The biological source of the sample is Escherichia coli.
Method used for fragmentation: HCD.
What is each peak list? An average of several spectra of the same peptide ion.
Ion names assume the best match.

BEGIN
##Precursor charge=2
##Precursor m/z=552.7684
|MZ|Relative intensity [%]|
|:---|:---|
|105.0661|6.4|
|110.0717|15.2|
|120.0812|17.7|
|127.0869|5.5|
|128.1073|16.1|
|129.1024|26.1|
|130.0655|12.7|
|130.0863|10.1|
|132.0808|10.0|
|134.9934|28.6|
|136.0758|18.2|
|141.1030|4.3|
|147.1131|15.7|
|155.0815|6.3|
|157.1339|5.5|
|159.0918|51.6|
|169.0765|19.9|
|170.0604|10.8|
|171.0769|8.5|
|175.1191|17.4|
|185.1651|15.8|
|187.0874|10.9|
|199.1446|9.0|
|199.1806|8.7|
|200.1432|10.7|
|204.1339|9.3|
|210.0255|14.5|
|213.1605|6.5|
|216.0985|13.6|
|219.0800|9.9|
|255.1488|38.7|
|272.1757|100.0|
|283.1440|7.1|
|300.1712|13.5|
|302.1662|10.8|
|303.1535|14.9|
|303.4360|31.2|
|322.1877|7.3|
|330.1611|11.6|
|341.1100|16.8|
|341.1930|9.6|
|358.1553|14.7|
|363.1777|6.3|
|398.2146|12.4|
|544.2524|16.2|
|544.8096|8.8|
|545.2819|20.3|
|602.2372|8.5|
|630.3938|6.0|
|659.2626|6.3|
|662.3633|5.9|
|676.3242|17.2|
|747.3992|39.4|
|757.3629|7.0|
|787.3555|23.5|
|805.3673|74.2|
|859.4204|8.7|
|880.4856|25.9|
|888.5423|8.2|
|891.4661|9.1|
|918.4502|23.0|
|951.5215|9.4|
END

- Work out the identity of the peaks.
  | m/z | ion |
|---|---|
| 147.1131 | y1 +K |
| 204.1339 | y2 +G |
| 341.1930 | y3 +H |
| 398.2146 | y4 +G |
| 545.2819 | y5 +F |
| 676.3242 | y6 +M |
| 805.3673 | y7 +E |
| 918.4502 | y8 +I |
| 300.1712 | b2 +WI |
| 129.1024 | y1-H2O |
| 130.0863 | y1-NH3 |
| 787.3555 | y7-H2O |
| 272.1757 | a2 |
| 544.2524 | precursor-NH3++ |
| 110.0717 | imm H |
| 120.0812 | imm F |
| 159.0918 | imm W |

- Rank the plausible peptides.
  WIEMFGHGK
Reliability: very strong
Close rivals: -

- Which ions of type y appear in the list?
  y1, y2, y3, y4, y5, y6, y7 and y8.